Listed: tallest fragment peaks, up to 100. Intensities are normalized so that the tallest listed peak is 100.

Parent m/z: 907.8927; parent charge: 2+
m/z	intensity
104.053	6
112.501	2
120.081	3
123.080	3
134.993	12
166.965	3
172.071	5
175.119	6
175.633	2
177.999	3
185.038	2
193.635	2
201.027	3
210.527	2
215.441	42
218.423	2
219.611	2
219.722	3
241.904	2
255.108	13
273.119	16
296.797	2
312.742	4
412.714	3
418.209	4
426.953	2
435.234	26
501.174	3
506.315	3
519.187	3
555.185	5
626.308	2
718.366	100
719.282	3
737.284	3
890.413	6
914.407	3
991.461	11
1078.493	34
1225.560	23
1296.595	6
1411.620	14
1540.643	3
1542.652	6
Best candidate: NGTMDAFSTGDPWPYR
P(correct): 99%
Next best: none
Elemental formula: C80H111N21O26S
Monoisotopic mass: 1813.7730 Da
Precursor error: -1.2 ppm
Explained intensity: 72%
Bonds covered: 11 of 15
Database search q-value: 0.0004
Source protein: Bicarbonate-binding protein CmpA (cmpA, Q55460)
Taxon: Synechocystis sp.
Fragment ions:
| m/z | ion |
|---|---|
| 718.366 | y5 |
| 1078.493 | y9 |
| 435.234 | y3 |
| 1225.560 | y10 |
| 273.119 | b3 |
| 1411.620 | y12 |
| 255.108 | b3-H2O |
| 991.461 | y8 |
| 1296.595 | y11 |
| 104.053 | Imm-M |
| 890.413 | y7 |
| 175.119 | y1 |
| 1542.652 | y13 |
| 172.071 | b2 |
| 418.209 | y3-NH3 |
| 719.282 | b7-H2O |
| 501.174 | b5-H2O |
| 737.284 | b7 |
| 519.187 | b5 |
| 120.081 | Imm-F |

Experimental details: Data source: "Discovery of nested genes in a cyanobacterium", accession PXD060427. The analysed material came from Synechocystis sp. PCC 6803. The sample: strain: PCC 6803 wild type; material: cells; genotype: wild type carrying rhamnose-inducible FLAG-tagged protein plasmid; medium: CD medium, high-density cultivation; time: 24 h after rhamnose induction; extract: anti-FLAG co-immunoprecipitation eluate. Proteolytic enzyme: trypsin. Spectrometer: Q Exactive HF. Note that fragments of known charge are reported as if singly charged.